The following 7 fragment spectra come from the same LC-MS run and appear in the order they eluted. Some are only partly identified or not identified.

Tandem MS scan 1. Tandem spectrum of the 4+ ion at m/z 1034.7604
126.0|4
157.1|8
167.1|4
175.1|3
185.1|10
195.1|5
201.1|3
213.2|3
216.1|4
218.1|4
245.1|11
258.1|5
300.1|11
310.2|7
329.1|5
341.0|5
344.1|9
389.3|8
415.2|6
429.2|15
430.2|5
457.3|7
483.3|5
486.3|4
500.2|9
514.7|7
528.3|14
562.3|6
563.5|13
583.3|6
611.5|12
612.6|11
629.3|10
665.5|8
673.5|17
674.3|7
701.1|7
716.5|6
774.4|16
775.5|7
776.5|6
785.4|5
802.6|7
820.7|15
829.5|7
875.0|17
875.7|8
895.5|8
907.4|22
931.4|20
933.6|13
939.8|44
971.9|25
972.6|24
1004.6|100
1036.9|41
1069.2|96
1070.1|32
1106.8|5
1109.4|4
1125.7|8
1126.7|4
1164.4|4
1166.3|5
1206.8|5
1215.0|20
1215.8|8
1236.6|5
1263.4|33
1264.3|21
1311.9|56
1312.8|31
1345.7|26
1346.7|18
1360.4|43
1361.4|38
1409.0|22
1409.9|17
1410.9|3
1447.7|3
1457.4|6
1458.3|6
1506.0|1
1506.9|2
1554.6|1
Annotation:
  218.1 y2 +AK
  562.3 y5 +SKE
  933.6 y8 +EEL
  1345.7 y12
  673.5 y12^2
  774.4 y14^2 +TT
  1215.0 y22^2
  1263.4 y23^2 +P
  1311.9 y24^2 +P
  875.0 y24^3
  1360.4 y25^2 +P
  907.4 y25^3
  1409.0 y26^2 +P
  939.8 y26^3
  1457.4 y27^2 +P
  971.9 y27^3
  1004.6 y28^3 +P
  1036.9 y29^3 +P
  1069.2 y30^3 +P
  185.1 b2 +AL
  300.1 b3 +D
  429.2 b4 +E
  528.3 b5 +V
  629.3 b6 +T
  716.5 b7 +S
  931.4 b9 +SQ
  1125.7 b11 +PP
  563.5 b11^2
  201.1 y2-NH3
  457.3 y4-H2O
  167.1 b2-H2O
  785.4 b8-H2O
  157.1 a2
  500.2 a5
  430.2 b4 iso1
  1126.7 b11 iso1
  1346.7 y12 iso1
ID: ALDEVTSSQPPPPPPPPPPTQEAQETTPSLDEELSKEAK via the M+1 peak (0.55); or ALDEVTSSQPPPPPPPPPPTQ(+0.98)EAQETTPSLDEELSKEAK (0.15); or ALDEVTSSQPPPPPPPPPPTQEAQ(+0.98)ETTPSLDEELSKEAK (0.15)

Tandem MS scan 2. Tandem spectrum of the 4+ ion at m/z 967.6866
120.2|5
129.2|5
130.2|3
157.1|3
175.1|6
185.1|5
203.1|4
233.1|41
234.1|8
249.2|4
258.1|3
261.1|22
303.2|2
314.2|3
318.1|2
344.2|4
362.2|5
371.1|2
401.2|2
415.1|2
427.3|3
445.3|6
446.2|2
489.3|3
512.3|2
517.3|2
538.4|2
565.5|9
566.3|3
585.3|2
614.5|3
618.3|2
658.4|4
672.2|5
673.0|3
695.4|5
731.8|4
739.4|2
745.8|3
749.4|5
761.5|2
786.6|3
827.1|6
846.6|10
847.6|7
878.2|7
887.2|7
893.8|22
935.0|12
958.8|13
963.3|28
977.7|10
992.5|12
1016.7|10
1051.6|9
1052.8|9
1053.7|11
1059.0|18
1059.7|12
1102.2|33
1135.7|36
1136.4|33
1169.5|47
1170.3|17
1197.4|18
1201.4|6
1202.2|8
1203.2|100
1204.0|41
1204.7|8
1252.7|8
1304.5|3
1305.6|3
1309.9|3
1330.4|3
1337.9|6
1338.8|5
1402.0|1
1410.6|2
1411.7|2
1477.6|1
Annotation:
  175.1 y1 +R
  303.2 y2 +Q
  489.3 y3 +W
  618.3 y4 +E
  749.4 y5 +M
  878.2 y6 +E
  992.5 y7 +N
  565.5 y8^2 +H
  846.6 y13^2
  935.0 y23^3
  1059.0 y26^3 +QDE
  1102.2 y27^3 +E
  1135.7 y28^3 +T
  1169.5 y29^3 +T
  1203.2 y30^3 +T
  261.1 b2 +LF
  362.2 b3 +T
  157.1 y1-H2O
  344.2 b3-H2O
  445.3 b4-H2O
  233.1 a2
  977.7 y15^2 or y24^3
  963.3 precursor-H2O^4
  120.2 immonium F
  446.2 b4-H2O iso1
ID: LFTTTEQDEQGSKVSDFFDQSSFLHNEMEWQR via the M+1 peak (0.30); or LFTTTEQDEQGSKVSDFFDQ(+0.98)SSFLHNEMEWQR (0.15); or LFTTTEQDEQGSKVSDFFDQSSFLHN(+0.98)EMEWQR (0.15); or LFTTTEQDEQ(+0.98)GSKVSDFFDQSSFLHNEMEWQR (0.10)

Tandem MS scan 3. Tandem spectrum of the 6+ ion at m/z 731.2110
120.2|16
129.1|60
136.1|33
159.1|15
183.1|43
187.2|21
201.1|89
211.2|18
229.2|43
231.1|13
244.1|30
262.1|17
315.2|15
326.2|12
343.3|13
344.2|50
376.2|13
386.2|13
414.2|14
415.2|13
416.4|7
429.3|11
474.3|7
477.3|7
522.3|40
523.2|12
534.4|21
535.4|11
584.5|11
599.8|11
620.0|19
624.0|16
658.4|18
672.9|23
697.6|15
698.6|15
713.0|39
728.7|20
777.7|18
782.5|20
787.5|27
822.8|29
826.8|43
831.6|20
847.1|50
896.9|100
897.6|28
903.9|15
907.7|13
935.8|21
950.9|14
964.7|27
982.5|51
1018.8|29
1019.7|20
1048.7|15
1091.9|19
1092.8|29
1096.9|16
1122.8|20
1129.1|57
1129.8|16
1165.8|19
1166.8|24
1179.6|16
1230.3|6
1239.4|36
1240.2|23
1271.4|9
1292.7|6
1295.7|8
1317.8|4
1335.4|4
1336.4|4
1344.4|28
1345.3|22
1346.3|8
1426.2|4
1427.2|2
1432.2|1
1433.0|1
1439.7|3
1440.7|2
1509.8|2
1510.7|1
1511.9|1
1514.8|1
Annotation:
  262.1 y2 +DK
  522.3 y4 +PY
  782.5 y6 +LF
  1179.6 y10
  1292.7 y11 +L
  1439.7 y12 +F
  1018.8 y18^2
  1165.8 y20^2 +FF
  777.7 y20^3
  1239.4 y21^2 +F
  826.8 y21^3
  1295.7 y22^2 +I
  1344.4 y23^2 +P
  950.9 y24^3 +Y
  1129.1 y29^3
  229.2 b2 +ID
  344.2 b3 +D
  129.1 y1-H2O
  244.1 y2-H2O
  1230.3 y21-H2O^2
  1335.4 y23-H2O^2
  211.2 b2-H2O
  326.2 b3-H2O
  201.1 a2
  429.3 a4
  896.9 y23^3 or b17^2
  1091.9 y19^2 or b20-NH3^2
  1122.8 y9 or y29-H2O^3
  120.2 immonium F
  136.1 immonium Y
  523.2 y4 iso1
  1440.7 y12 iso1
ID: IDDIADGAVKPPPNKYPIFFFGTHETAFLGPKDLFPYDK via the M+1 peak (0.95)
Modified residues: none | Chemical formula: C210H302N46O57 | Calculated monoisotopic mass: 4380.2147 Da | Stretches of unproven order: I1-D2, I4-K10, P11-K15, G22-A27, G30-D33, L34-F35, P36-Y37, D38-K39

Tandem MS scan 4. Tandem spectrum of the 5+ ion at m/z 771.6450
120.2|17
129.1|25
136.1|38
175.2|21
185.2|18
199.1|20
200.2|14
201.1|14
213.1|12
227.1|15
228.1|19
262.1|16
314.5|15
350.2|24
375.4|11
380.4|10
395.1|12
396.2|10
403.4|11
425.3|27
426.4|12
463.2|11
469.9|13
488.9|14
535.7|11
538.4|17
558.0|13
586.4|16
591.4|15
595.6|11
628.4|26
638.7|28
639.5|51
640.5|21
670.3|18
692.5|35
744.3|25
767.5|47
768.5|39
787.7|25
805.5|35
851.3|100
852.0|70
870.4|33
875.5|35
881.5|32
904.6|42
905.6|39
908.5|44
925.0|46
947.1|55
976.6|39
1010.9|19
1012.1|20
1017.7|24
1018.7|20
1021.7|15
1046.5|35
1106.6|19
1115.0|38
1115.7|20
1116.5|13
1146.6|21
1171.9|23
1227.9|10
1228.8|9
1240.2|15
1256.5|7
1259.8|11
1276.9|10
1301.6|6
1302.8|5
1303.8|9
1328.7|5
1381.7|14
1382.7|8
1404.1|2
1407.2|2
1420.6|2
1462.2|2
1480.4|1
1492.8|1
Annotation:
  175.2 y1 +R
  425.3 y3 +HL
  538.4 y4 +L
  639.5 y5 +T
  768.5 y6 +Q(+0.98)
  881.5 y7 +L
  1382.7 y12
  947.1 y16^2
  1046.5 y18^2 +AQ
  1115.0 y19^2 +H
  350.2 b3 +LVH
  463.2 b4 +L
  591.4 b5 +Q
  692.5 b6 +T
  805.5 b7 +L
  403.4 b7^2
  904.6 b8 +V
  1017.7 b9 +L
  1302.8 b12 +NGN
  1116.5 b20^2
  925.0 b25^3
  185.2 a2
  213.1 b2 or y3^2
  908.5 y24^3 or b17-H2O^2
  1171.9 y20^2 or b21-NH3^2
  640.5 y5 iso1
ID: LVHLQTLVLNGNPLLHAQLRQLPAMMALQ(+0.98)TLHLR (0.55); or LVHLQTLVLNGNPLLHAQLRQ(+0.98)LPAMMALQTLHLR (0.20); or LVHLQTLVLNGNPLLHAQLRQLPAMMALQTLHLR via the M+1 peak (0.10)

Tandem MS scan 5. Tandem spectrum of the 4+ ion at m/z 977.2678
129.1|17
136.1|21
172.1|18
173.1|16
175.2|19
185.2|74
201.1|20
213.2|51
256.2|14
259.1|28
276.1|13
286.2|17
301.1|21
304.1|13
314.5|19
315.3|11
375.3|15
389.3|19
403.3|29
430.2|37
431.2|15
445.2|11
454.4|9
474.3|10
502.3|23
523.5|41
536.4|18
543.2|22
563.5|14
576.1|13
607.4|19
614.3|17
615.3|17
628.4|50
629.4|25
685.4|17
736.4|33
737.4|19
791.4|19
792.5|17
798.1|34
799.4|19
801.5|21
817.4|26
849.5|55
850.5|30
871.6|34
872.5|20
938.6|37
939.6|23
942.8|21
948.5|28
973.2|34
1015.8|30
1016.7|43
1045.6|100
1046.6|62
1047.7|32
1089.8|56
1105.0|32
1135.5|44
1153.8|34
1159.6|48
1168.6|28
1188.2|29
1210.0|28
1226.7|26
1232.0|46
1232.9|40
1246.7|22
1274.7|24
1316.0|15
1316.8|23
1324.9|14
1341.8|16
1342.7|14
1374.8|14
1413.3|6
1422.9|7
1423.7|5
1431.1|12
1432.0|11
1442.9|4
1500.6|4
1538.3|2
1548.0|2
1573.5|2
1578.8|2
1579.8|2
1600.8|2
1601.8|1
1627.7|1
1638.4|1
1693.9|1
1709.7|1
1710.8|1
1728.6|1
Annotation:
  389.3 y4
  536.4 y5 +F
  607.4 y6 +A
  304.1 y6^2
  736.4 y7 +E
  849.5 y8 +L
  948.5 y9 +V
  1045.6 y10 +P
  523.5 y10^2
  1159.6 y11 +N
  1246.7 y12 +S
  1374.8 y13 +Q
  1600.8 y15 +LL
  1105.0 y32^3
  1188.2 y34^3 +SY
  1232.0 y35^3 +M
  213.2 b2 +LV
  1578.8 b16
  1210.0 b23^2
  1431.1 b27^2
  129.1 y1-H2O
  201.1 y2-NH3
  817.4 b8-H2O
  185.2 a2
  403.3 a4
  136.1 immonium Y
  737.4 y7 iso1
  850.5 y8 iso1
  1046.6 y10 iso1
  1579.8 b16 iso1
  1601.8 y15 iso1
ID: LVMSYVAAVCGKGAEVNQVKEQLLQSNPVLEAFGNAK via the M+1 peak (0.45); or LVMSYVAAVCGKGAEVN(+0.98)QVKEQLLQSNPVLEAFGNAK (0.45); or LVMSYVAAVCGKGAEVNQ(+0.98)VKEQLLQSNPVLEAFGNAK (0.05)

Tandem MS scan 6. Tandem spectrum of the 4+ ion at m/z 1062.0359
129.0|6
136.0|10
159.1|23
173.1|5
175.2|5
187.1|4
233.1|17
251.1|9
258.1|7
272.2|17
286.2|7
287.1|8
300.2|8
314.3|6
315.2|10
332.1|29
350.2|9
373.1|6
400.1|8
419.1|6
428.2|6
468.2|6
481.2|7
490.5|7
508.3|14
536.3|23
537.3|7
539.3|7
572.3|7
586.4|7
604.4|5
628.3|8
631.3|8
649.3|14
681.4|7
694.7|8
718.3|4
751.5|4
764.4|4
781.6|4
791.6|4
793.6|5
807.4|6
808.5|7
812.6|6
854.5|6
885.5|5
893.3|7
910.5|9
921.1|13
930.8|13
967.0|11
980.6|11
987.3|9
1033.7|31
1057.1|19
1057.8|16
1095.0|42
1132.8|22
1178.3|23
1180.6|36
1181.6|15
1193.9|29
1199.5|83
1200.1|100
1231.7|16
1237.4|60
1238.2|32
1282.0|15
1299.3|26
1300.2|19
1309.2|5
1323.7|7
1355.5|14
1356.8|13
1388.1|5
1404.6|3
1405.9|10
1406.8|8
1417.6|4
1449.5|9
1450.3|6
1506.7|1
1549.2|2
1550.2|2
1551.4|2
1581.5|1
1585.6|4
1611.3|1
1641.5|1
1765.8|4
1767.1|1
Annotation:
  539.3 y4
  980.6 y9
  930.8 y16^2
  987.3 y17^2 +I
  1282.0 y21^2
  1355.5 y22^2 +F
  1405.9 y23^2 +T
  1449.5 y24^2 +S
  1549.2 y26^2 +SL
  1033.7 y26^3
  1057.1 y27^3 +A
  1095.0 y28^3 +L
  1180.6 y31^3 +GSI
  1199.5 y32^3 +G
  1299.3 y34^3 +WI
  251.1 b2 +YS
  350.2 b3 +V
  536.3 b4 +W
  649.3 b5 +I
  129.0 y1-H2O
  286.2 y2-NH3
  233.1 b2-H2O
  332.1 b3-H2O
  631.3 b5-H2O
  508.3 a4
  136.0 immonium Y
  159.1 immonium W
  537.3 b4 iso1
ID: YSVWIGGSILASLSTFQQM(+15.99)WISKQEYDESGPSIVHRK via the M+1 peak (0.85)
Modified residues: oxidation on M19 | Chemical formula: C192H291N49O58S | Calculated monoisotopic mass: 4243.1048 Da | Stretches of unproven order: Y1-S2, G7-I9, S12-L13, Q17-W20, S22-E28, S29-I33, V34-K37

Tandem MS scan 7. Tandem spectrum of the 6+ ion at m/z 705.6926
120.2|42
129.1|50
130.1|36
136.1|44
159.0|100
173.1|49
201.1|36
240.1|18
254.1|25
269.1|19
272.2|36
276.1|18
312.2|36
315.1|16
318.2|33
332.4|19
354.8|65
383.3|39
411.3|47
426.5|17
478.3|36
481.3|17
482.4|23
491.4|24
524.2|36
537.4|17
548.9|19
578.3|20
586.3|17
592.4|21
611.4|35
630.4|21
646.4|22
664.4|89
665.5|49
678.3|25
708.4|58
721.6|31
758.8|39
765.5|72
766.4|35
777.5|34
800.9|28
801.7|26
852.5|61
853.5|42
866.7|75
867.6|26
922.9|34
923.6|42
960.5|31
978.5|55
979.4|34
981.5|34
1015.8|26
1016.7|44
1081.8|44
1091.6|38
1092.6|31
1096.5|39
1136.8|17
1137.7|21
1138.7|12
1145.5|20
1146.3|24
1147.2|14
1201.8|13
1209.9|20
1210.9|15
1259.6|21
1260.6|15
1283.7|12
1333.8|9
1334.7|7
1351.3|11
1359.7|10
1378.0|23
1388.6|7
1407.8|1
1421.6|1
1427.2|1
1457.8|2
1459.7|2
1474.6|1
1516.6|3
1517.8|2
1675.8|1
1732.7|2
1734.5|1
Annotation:
  312.2 y2 +HR
  411.3 y3 +V
  524.2 y4 +I
  611.4 y5 +S
  708.4 y6 +P
  354.8 y6^2
  765.5 y7 +G
  383.3 y7^2
  852.5 y8 +S
  981.5 y9 +E
  491.4 y9^2
  1096.5 y10 +D
  548.9 y10^2
  1259.6 y11 +Y
  630.4 y11^2
  1388.6 y12 +E
  1516.6 y13 +Q
  758.8 y13^2
  1081.8 y18^2
  721.6 y18^3
  1209.9 y20^2 +QQ
  1333.8 y22^2 +TF
  478.3 b4
  664.4 b5 +W
  777.5 b6 +I
  978.5 b9 +GGS
  1091.6 b10 +I
  646.4 b5-H2O
  960.5 b9-H2O
  1145.5 y19^2 or y31-H2O^3
  120.2 immonium F
  136.1 immonium Y
  159.0 immonium W
  665.5 b5 iso1
  766.4 y7 iso1
  853.5 y8 iso1
  979.4 b9 iso1
  1092.6 b10 iso1
  1260.6 y11 iso1
  1517.8 y13 iso1
ID: KYSVWIGGSILASLSTFQQMWISKQEYDESGPSIVHR via the M+1 peak (0.80); or KYSVWIGGSILASLSTFQ(+0.98)QMWISKQEYDESGPSIVHR (0.05)

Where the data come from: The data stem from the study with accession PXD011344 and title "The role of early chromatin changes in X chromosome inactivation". The sample was prepared from Mus musculus. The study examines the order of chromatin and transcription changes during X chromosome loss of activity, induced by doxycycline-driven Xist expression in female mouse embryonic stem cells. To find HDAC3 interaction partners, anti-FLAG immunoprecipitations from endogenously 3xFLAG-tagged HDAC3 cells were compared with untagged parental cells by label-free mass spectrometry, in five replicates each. Sample conditions: strain: TX1072 female embryonic stem cell line or derived clone; material: embryonic stem cell nuclear extract; extract: anti-FLAG immunoprecipitation, on-bead digest. Proteolytic enzyme: trypsin. MS2 spectra: HCD, acquired on Orbitrap Fusion. Fragment m/z values are accurate only to about 0.5.